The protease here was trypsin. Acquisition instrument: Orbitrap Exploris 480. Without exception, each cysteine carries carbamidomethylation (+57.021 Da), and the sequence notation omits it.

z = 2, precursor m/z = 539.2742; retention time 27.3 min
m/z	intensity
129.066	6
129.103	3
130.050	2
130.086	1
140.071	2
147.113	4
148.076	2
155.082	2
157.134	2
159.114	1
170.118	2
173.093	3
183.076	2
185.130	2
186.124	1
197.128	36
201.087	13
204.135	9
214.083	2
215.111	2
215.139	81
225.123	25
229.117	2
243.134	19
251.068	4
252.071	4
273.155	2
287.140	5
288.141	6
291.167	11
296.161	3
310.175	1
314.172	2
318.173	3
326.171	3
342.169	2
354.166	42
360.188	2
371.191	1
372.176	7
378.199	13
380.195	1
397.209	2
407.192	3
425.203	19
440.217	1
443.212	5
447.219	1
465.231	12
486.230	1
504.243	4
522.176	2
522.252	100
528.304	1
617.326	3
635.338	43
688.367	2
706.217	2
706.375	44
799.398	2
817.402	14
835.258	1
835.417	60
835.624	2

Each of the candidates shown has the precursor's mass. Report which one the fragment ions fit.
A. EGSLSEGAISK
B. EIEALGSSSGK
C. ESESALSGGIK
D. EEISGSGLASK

B, which is EIEALGSSSGK.

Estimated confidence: 99%
Annotated peaks:
m/z 129.103: y(1)-H2O
m/z 130.086: y(1)-NH3
m/z 147.113: y(1)
m/z 157.134: internal AL-CO
m/z 173.093: internal EA-CO
m/z 183.076: internal EA-H2O
m/z 185.130: internal AL
m/z 186.124: y(2)-H2O
m/z 201.087: internal EA
m/z 204.135: y(2)
m/z 215.139: a(2)
m/z 225.123: b(2)-H2O
m/z 243.134: b(2)
m/z 273.155: y(3)-H2O
m/z 291.167: y(3)
m/z 296.161: internal IEA-H2O
m/z 314.172: internal IEA
m/z 318.173: y(7)^2
m/z 354.166: b(3)-H2O
m/z 360.188: y(4)-H2O
m/z 371.191: internal EALG
m/z 372.176: b(3)
m/z 378.199: y(4)
m/z 425.203: b(4)-H2O
m/z 443.212: b(4)
m/z 447.219: y(5)-H2O
m/z 465.231: y(5)
m/z 504.243: y(6)-H2O
m/z 522.252: y(6)
m/z 617.326: y(7)-H2O
m/z 635.338: y(7)
m/z 688.367: y(8)-H2O
m/z 706.375: y(8)
m/z 817.402: y(9)-H2O
m/z 835.417: y(9)